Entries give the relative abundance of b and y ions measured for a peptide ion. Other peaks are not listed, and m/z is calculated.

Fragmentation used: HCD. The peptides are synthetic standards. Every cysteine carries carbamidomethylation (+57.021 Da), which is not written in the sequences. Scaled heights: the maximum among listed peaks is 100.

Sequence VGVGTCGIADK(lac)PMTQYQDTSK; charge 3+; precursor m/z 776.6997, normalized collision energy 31
970.448;100.0 <y8>
1198.541;91.3 <y10>
741.341;61.2 <y6>
599.774;46.4 <y10^2+>
869.400;31.0 <y7>
450.219;28.6 <y4>
1101.488;22.3 <y9>
234.145;20.0 <y2>
335.193;18.5 <y3>
578.278;18.2 <y5>
147.113;17.9 <y1>
699.832;9.0 <y11^2+>
313.187;7.3 <b4>
371.174;6.0 <y6^2+>
744.371;6.0 <b8>
414.235;5.5 <b5>
631.287;5.4 <b7>
256.166;5.3 <b3>
485.727;5.2 <y8^2+>
1047.977;2.2 <b19^2+>
435.204;1.8 <y7^2+>
1130.551;1.7 <b11>
849.406;1.4 <y14^2+>
997.453;1.1 <b18^2+>
930.435;1.0 <b10>
1036.967;0.6 <y18^2+>
875.911;0.5 <b16^2+>
1584.721;0.4 <y13>

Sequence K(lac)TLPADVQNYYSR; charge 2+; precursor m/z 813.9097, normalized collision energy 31
1212.564;100.0 <y10>
302.171;62.6 <b2>
415.255;38.3 <b3>
175.119;25.1 <y1>
606.786;24.0 <y10^2+>
929.448;18.4 <y7>
663.328;15.4 <y11^2+>
830.379;14.9 <y6>
1325.648;12.6 <y11>
262.151;11.2 <y2>
1115.512;10.7 <y9>
425.214;10.0 <y3>
1044.474;9.0 <y8>
702.321;8.0 <y5>
399.224;6.8 <b7^2+>
588.278;6.5 <y4>
1426.696;2.1 <y12>
713.852;0.9 <y12^2+>
583.345;0.9 <b5>
1039.542;0.2 <b9>

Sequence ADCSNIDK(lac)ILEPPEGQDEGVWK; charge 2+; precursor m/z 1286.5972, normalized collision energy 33
1241.580;100.0 <y11>
733.352;10.0 <y6>
918.432;9.1 <y8>
1202.572;9.0 <b10>
1144.527;9.0 <y10>
1370.622;7.5 <y12>
489.282;6.1 <y4>

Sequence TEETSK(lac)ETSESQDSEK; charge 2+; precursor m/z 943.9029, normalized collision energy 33
1010.427;100.0 <y9>
231.098;86.3 <b2>
1139.470;79.6 <y10>
909.380;58.1 <y8>
693.305;45.1 <y6>
1426.618;40.4 <y12>
1339.586;38.2 <y11>
360.140;27.5 <b3>
822.348;21.4 <y7>
478.214;20.4 <y4>
363.187;18.9 <y3>
147.113;16.5 <y1>
606.273;16.2 <y5>
1527.666;15.3 <y13>
461.188;13.4 <b4>

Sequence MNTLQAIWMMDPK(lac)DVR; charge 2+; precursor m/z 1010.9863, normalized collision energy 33
686.383;100.0 <y5>
1249.570;48.2 <y9>
274.187;33.8 <y2>
175.119;24.4 <y1>
347.138;16.8 <b3>
1433.692;16.3 <y11>
1063.491;15.7 <y8>
1362.654;15.6 <y10>
246.091;13.5 <b2>
932.451;10.0 <y7>
1561.750;8.4 <y12>
801.410;4.6 <y6>
389.214;3.5 <y3>
659.318;3.5 <b6>

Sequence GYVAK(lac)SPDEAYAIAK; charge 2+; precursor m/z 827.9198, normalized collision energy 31
977.494;100.0 <y9>
221.092;82.3 <b2>
1064.526;80.2 <y10>
320.160;73.9 <b3>
391.198;23.4 <b4>
218.150;21.0 <y2>
1264.642;20.5 <y11>
147.113;17.6 <y1>
1335.679;14.2 <y12>
402.271;11.3 <y4>
636.372;10.9 <y6>
565.334;10.6 <y5>
765.414;9.5 <y7>
880.441;8.5 <y8>
331.234;8.3 <y3>
591.314;7.7 <b5>
678.346;6.1 <b6>
489.251;5.2 <y9^2+>
1434.747;2.9 <y13>
532.767;1.6 <y10^2+>
717.877;1.1 <y13^2+>
890.425;1.1 <b8>
1437.690;1.0 <b13>
1324.606;0.8 <b12>
1019.468;0.3 <b9>
632.825;0.3 <y11^2+>

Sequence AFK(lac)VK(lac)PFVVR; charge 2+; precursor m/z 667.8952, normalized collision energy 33
916.561;100.0 <y7>
617.377;91.4 <y5>
817.493;80.9 <y6>
419.229;60.7 <b3>
1116.678;37.0 <y8>
175.119;10.3 <y1>
219.113;8.3 <b2>
558.842;7.1 <y8^2+>
274.187;6.8 <y2>
518.297;4.5 <b4>
409.250;4.1 <y6^2+>
520.324;3.5 <y4>
373.256;3.1 <y3>
718.413;1.0 <b5>
632.377;0.7 <y9^2+>
309.192;0.6 <y5^2+>

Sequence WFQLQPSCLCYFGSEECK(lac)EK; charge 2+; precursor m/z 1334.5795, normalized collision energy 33
462.214;100.0 <b3>
334.155;52.2 <b2>
575.298;38.9 <b4>
476.271;18.8 <y3>
147.113;10.6 <y1>

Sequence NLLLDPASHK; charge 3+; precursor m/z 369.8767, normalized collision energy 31
270.150;100.0 <y5^2+>
539.294;77.2 <y5>
654.321;49.2 <y6>
147.113;33.9 <y1>
228.134;27.9 <b2>
442.241;27.5 <y4>
371.204;25.3 <y3>
767.405;18.8 <y7>
440.748;15.2 <y8^2+>
497.290;14.5 <y9^2+>
327.664;12.1 <y6^2+>
384.206;11.7 <y7^2+>
341.218;11.5 <b3>
284.172;8.4 <y2>
569.329;5.5 <b5>
880.489;1.1 <y8>
454.302;1.1 <b4>
142.589;0.8 <y2^2+>

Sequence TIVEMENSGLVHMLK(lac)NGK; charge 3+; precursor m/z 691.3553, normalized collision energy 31
215.139;100.0 <b2>
899.477;41.7 <y7>
147.113;30.7 <y1>
631.377;28.1 <y5>
929.464;25.9 <y16^2+>
879.929;23.3 <y15^2+>
318.177;22.3 <y3>
314.207;19.1 <b3>
762.418;12.2 <y6>
204.134;10.5 <y2>
685.366;10.2 <y12^2+>
518.293;9.9 <y4>
815.408;8.7 <y14^2+>
1369.726;7.7 <y12>
1168.651;6.8 <y10>
749.888;6.6 <y13^2+>
998.545;6.3 <y8>
450.242;5.9 <y7^2+>
1255.683;5.5 <y11>
721.344;4.6 <b13^2+>
963.477;3.1 <b17^2+>
777.886;3.0 <b14^2+>
1173.582;2.6 <b11>
1111.629;1.8 <y9>
1498.768;1.0 <y13>

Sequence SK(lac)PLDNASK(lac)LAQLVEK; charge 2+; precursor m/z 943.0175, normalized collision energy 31
288.155;100.0 <b2>
799.443;84.6 <y14^2+>
147.113;69.6 <y1>
687.404;60.4 <y6>
1597.880;56.2 <y14>
488.308;55.5 <y4>
276.155;49.6 <y2>
899.501;43.4 <y15^2+>
375.224;33.9 <y3>
1158.673;30.0 <y10>
1387.743;28.2 <y12>
800.488;17.7 <y7>
1272.716;14.5 <y11>
1198.631;11.4 <b10>
616.366;9.3 <y5>
798.399;8.5 <b7>
544.322;8.3 <y9^2+>
1000.604;4.9 <y8>